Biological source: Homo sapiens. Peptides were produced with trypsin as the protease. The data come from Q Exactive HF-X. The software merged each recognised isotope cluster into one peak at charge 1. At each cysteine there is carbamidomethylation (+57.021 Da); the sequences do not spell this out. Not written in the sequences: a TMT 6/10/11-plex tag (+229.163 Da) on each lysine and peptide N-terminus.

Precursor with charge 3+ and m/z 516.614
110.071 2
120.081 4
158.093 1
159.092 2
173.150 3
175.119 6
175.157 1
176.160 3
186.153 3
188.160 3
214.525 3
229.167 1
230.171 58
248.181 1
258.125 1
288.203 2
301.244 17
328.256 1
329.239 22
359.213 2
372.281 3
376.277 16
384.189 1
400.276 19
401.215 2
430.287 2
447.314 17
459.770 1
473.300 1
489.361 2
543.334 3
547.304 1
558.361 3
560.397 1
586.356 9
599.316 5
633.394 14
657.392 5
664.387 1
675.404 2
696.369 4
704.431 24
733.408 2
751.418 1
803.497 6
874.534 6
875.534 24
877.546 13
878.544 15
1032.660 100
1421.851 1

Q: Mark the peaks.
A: 175.119: y1 +R, 401.215: y3 +PE, 599.316: y5 +PT, 696.369: y6 +P, 329.239: b1 +V, 430.287: b2 +T, 664.387: b4 +SF, 751.418: b5 +S, 158.093: y1-NH3, 384.189: y3-NH3, 733.408: b5-H2O, 301.244: a1, 120.081: immonium F, 230.171: intact tag

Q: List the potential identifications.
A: VTSFSTPPTPER (prob. 0.99)